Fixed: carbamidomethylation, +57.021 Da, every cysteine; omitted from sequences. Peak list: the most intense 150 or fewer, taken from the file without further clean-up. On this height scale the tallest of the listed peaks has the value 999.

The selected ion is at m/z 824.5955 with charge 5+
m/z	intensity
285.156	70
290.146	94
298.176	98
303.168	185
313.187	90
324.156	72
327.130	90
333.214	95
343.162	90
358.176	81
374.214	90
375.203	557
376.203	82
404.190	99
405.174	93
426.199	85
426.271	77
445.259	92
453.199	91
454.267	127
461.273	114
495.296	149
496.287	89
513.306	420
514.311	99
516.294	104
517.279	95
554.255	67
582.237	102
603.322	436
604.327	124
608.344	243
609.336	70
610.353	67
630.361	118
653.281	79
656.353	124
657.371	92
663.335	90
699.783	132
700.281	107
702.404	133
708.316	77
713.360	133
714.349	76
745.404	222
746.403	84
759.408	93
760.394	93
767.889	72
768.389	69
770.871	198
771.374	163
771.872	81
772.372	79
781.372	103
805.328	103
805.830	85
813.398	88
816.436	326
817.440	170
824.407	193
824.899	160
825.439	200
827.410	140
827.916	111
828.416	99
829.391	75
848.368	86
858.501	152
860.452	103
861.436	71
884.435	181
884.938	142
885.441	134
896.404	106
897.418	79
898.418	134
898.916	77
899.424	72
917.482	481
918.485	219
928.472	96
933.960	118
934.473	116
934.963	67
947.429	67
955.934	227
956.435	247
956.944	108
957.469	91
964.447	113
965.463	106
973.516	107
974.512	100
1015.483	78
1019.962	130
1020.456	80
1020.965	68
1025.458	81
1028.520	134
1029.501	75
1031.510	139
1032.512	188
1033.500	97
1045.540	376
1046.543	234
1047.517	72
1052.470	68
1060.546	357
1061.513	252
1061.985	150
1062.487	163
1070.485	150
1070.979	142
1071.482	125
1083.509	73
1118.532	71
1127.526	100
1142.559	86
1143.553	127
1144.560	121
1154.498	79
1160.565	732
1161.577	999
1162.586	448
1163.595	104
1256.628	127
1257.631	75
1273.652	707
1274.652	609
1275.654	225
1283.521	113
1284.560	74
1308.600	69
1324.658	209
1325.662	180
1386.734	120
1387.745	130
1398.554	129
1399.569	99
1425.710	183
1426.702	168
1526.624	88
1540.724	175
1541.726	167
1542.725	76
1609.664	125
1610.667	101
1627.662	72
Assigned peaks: b(3)-H2O 285.156, int(SPL) 298.176, b(3) 303.168, int(KSP) 313.187, int(PPE) 324.156, y(3) 333.214, int(NLD) 343.162, int(FQV) 375.203, int(FQV) 13C 376.203, int(KSPL) 426.271, int(PPEE) 453.199, y(4) 461.273, b(5)-H2O 495.296, b(5) 513.306, b(5) 13C 514.311, y(5) 608.344, b(6) 610.353, int(PPEEEA) 653.281, int(PLPPEE) 663.335, y(12)^2 713.360, y(6) 745.404, y(6) 13C 746.403, y(13)^2 770.871, y(13)^2 13C 771.374, y(13)^2 13C2 771.872, y(13)^2 13C3 772.372, y(14)^2 827.410, y(14)^2 13C 827.916, y(14)^2 13C2 828.416, y(15)^2 884.435, y(15)^2 13C 884.938, y(15)^2 13C2 885.441, b(16)^2 898.418, b(16)^2 13C 898.916, b(16)^2 13C2 899.424, y(16)^2 933.960, b(17)^2 955.934, b(17)^2 13C 956.435, b(17)^2 13C2 956.944, y(8) 973.516, y(8) 13C 974.512, b(18)^2 1019.962, b(18)^2 13C 1020.456, b(18)^2 13C2 1020.965, y(18)-NH3^2 1032.512, y(9) 1060.546, b(19)^2 1070.485, b(19)^2 13C 1070.979, b(19)^2 13C2 1071.482, y(11) 1324.658, y(11) 13C 1325.662, y(12) 1425.710, y(12) 13C 1426.702, y(13) 1540.724, y(13) 13C 1541.726, y(13) 13C2 1542.725
Leading candidate: SKSPLPPEEEAKDEEEDQTLVNLDTYTSDLHFQVSK - firm
Calculated monoisotopic mass: 4117.9492 Da; Mass error: -2.0 ppm; Bond coverage: 19 of 35; Source protein: Heterogeneous nuclear ribonucleoprotein U-like protein 2 (HNRNPUL2, Q1KMD3); Residues: 226-261; Measured neutral mass: 4117.941 Da

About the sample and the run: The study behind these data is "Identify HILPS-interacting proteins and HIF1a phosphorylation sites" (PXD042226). Sampled organism(s): Homo sapiens. Sample details: material: in vitro kinase reaction (recombinant GST-HIF1a); treatment: kinase: PLK1 T210D (active). The proteins were cleaved with trypsin. Acquired on Q Exactive with HCD.